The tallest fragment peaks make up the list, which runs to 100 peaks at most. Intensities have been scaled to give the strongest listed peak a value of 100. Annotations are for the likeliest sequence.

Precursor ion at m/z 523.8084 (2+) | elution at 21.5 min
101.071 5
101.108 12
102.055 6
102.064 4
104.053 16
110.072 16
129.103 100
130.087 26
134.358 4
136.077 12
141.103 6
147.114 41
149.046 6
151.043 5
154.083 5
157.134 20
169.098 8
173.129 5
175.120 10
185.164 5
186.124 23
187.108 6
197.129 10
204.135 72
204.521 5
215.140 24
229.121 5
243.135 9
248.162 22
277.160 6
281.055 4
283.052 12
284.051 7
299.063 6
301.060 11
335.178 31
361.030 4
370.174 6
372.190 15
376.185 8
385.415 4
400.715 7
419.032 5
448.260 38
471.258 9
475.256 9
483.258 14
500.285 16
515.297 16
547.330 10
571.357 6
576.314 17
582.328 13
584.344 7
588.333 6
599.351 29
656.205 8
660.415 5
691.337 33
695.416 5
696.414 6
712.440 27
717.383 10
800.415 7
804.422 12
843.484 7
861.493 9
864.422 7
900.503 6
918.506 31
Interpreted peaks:
101.11	a1
104.05	Imm-M
129.10	y1-H2O
130.09	y1-NH3
147.11	y1
169.10	b2-NH3
186.12	b2
187.11	y2-NH3
204.14	y2
335.18	y3
370.17	b4-NH3
372.19	internal GSNL
448.26	y4
483.26	b5-NH3
500.29	b5
515.30	precursor-NH3²⁺
547.33	y5
571.36	a6
582.33	b6-NH3
599.35	b6
660.42	y6
695.42	b7-NH3
712.44	b7
843.48	b8
861.49	y8
900.50	b9
918.51	y9
Candidate: KGSNLVLMGK (almost certain)
Modified residues: none
Chemical formula: C45H83N13O13S
Matched intensity: 60%
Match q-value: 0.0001
From protein: Probable electron transfer flavoprotein subunit beta (CIR1, P42940)
Organism: Saccharomyces cerevisiae
Measured neutral mass: 1045.602 Da
Order taken from the database: S3-N4
Probably co-isolated: ALM[+15.9949]EIVNDK/2 at m/z 524.77, with y3 376.19, y4 475.26, y6 717.38, y7 864.42

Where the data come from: Sample from Saccharomyces cerevisiae. Sample details: material: mitochondria; genotype: wild type; method: Orbitrap Exploris 480, DDA positive mode. Digestion of the proteins employed trypsin. Fragmentation method: HCD.